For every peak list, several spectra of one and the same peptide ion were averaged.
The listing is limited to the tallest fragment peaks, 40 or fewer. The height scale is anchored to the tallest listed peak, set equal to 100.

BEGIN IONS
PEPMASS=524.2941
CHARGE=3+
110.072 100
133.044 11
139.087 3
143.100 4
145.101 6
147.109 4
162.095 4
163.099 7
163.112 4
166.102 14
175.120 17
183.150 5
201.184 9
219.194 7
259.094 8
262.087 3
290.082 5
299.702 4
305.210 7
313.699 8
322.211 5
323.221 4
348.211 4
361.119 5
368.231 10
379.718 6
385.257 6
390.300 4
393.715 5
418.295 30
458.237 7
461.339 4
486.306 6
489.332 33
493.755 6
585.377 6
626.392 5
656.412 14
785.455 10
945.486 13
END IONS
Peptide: [+304.2054]-LAHC[+57.0215]EAVTPIR (confidence 0.99)
Intensity explained: 76% | Source protein: Enoyl-[acyl-carrier-protein] reductase [NADH] FabI (fabI, P0AEK4) | Location: 207-217
Marked peaks: y1+ at 175.120, y3+ at 385.257, y4+ at 486.306, y5+ at 585.377, y6+ at 656.412, y7+ at 785.455, y8+ at 945.486, b1+ at 418.295, b2+ at 489.332, b3+ at 626.392, b3++ at 313.699, b4++ at 393.715, b5++ at 458.237, b6++ at 493.755, y3-NH3+ at 368.231, a1+ at 390.300, a2+ at 461.339, int(C[+57.0215]E-CO) at 262.087, int(C[+57.0215]E) at 290.082, int(C[+57.0215]EA) at 361.119, imm(H) at 110.072, imm(C(cam)) at 133.044, intact tag at 305.210

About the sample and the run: Derived from Escherichia coli. Tandem mass spectra were obtained by HCD.